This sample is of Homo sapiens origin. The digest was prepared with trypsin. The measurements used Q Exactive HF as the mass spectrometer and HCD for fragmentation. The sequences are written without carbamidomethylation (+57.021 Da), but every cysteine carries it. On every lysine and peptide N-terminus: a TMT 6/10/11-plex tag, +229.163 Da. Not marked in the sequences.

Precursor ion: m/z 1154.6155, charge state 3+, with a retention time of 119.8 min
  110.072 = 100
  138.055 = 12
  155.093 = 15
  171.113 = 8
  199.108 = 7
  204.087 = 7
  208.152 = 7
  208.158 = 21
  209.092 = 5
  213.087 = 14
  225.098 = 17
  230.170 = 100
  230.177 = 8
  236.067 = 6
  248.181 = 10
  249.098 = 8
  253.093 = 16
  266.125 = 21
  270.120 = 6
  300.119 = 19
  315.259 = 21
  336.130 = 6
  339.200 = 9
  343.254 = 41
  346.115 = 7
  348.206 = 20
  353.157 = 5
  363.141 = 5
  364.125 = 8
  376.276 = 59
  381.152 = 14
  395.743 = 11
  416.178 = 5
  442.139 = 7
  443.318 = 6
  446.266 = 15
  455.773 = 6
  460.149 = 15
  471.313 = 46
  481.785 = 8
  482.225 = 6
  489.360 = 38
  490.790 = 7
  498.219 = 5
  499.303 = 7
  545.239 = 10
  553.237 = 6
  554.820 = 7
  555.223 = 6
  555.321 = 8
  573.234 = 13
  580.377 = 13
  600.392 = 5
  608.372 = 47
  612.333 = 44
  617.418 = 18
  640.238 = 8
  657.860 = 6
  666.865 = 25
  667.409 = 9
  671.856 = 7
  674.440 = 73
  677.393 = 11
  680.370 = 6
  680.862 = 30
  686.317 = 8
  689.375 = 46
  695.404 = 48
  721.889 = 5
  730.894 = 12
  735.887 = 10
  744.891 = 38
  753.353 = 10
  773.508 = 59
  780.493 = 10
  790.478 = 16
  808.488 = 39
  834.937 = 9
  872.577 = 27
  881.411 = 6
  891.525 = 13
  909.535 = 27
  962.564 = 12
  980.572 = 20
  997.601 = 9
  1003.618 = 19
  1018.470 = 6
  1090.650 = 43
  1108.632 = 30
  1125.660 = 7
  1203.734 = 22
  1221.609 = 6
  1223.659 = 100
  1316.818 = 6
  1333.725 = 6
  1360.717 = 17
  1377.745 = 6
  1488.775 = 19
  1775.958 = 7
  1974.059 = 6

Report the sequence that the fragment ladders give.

The neutral mass of the precursor (m/z 1154.6155, 3+) is 3460.825 Da.

y ladder as read from the C-terminus, with water plus a proton (19.018) as the base:
y1 376.276: +357.258 = K(+229.16)
y2 489.360: +113.084 = L/I
y3 617.418: +128.058 = Q
y4 674.440: +57.022 = G
y5 773.508: +99.068 = V
y6 872.577: +99.069 = V
y7 1003.618: +131.041 = M
y8 1090.650: +87.032 = S
y9 1203.734: +113.084 = L/I
y10 1316.818: +113.084 = L/I
y 1775.958: +459.140 = residues left unassigned
y 1974.059: +198.101 = possibly P + T (order not shown)
What is left from the last y ion to MH+: 1487.77 = residues left unassigned

b series (read from the N-terminus; start 1.007, a proton):
b1 343.254: +342.247 = L/I with the terminal +229.16
b2 471.313: +128.059 = Q
b3 608.372: +137.059 = H
b4 695.404: +87.032 = S
b5 808.488: +113.084 = L/I
b6 909.535: +101.047 = T
b7 980.572: +71.037 = A
b8 1108.632: +128.060 = Q
b9 1223.659: +115.027 = D
b10 1360.717: +137.058 = H
b11 1488.775: +128.058 = Q

What the steps support is LQHSLTAQDHQ[gap 198.101][gap 459.140]LLSMVVGQLK; they leave the rest open. I and L are not distinguished.

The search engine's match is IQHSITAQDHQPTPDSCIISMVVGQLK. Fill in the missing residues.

198.101 = PT (calculated 198.100)
459.140 = PDSC(cam) (calculated 459.142)
The peptide's calculated mass is 3460.821 Da.

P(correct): 99%
Fragment matches:
y1: 376.276
y2: 489.360
y3: 617.418
y4: 674.440
y5: 773.508
y6: 872.577
y7: 1003.618
y8: 1090.650
y9: 1203.734
y10: 1316.818
y14: 1775.958
y16: 1974.059
b1: 343.254
b2: 471.313
b3: 608.372
b4: 695.404
b4^2+: 348.206
b5: 808.488
b6: 909.535
b7: 980.572
b7^2+: 490.790
b8: 1108.632
b8^2+: 554.820
b9: 1223.659
b9^2+: 612.333
b10: 1360.717
b10^2+: 680.862
b11: 1488.775
b11^2+: 744.891
y3-NH3: 600.392
b4-H2O: 677.393
b4-H2O^2+: 339.200
b5-H2O: 790.478
b5-H2O^2+: 395.743
b6-H2O: 891.525
b6-H2O^2+: 446.266
b7-H2O: 962.564
b7-H2O^2+: 481.785
b10-H2O^2+: 671.856
b11-H2O^2+: 735.887
b13-H2O^2+: 834.937
b20-NH3^2+: 1221.609
a1: 315.259
a2: 443.318
a3: 580.377
a4: 667.409
a5: 780.493
PT-CO internal: 171.113
PT internal: 199.108
PD internal: 213.087
HS internal: 225.098
DH internal: 253.093
QH internal: 266.125
PDS internal: 300.119
QHS internal: 353.157
QDH internal: 381.152
TAQD internal: 416.178
PDSC internal: 460.149
PTPDS internal: 498.219
PDSCI internal: 573.234
PDSCII internal: 686.317
H immonium: 110.072
intact tag: 230.170
b8^2+ 13C: 555.321